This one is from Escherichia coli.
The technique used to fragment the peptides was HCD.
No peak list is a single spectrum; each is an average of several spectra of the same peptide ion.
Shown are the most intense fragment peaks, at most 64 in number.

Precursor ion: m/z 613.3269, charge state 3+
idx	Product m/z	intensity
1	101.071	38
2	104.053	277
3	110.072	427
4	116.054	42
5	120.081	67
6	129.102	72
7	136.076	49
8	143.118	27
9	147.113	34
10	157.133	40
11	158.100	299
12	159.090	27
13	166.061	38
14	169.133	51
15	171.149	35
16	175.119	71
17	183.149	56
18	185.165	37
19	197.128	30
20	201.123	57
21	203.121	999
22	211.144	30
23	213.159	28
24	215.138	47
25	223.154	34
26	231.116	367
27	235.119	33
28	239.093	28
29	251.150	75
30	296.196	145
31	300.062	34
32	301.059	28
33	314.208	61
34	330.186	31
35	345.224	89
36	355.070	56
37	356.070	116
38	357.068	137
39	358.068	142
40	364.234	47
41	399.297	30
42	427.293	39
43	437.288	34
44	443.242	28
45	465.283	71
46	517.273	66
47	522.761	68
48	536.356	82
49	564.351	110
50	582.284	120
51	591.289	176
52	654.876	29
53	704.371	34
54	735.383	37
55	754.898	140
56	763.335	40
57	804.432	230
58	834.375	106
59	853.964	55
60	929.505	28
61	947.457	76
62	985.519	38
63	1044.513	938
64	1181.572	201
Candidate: MVVTLIHPIAM(+57.02)DDGLR, probability 60% / MVVTLIHPIAMDD(+57.02)GLR, probability 40%
Matched peaks, assuming the first: 175.119 is y1 | 345.224 is y3 | 763.335 is y6 | 834.375 is y7 | 947.457 is y8 | 1044.513 is y9 | 522.761 is y9^2+ | 1181.572 is y10 | 591.289 is y10^2+ | 704.371 is y12^2+ | 754.898 is y13^2+ | 804.432 is y14^2+ | 853.964 is y15^2+ | 231.116 is b2 | 330.186 is b3 | 582.284 is y10-H2O^2+ | 203.121 is a2 | 183.149 is internal PI-CO | 197.128 is internal TL-H2O | 201.123 is internal VT | 211.144 is internal PI | 215.138 is internal TL | 223.154 is internal IH-CO | 235.119 is internal HP | 251.150 is internal IH | 296.196 is internal VTL-H2O | 314.208 is internal VTL | 364.234 is internal LIH | 427.293 is internal VTLI | 465.283 is internal TLIH | 104.053 is imm(M) | 110.072 is imm(H)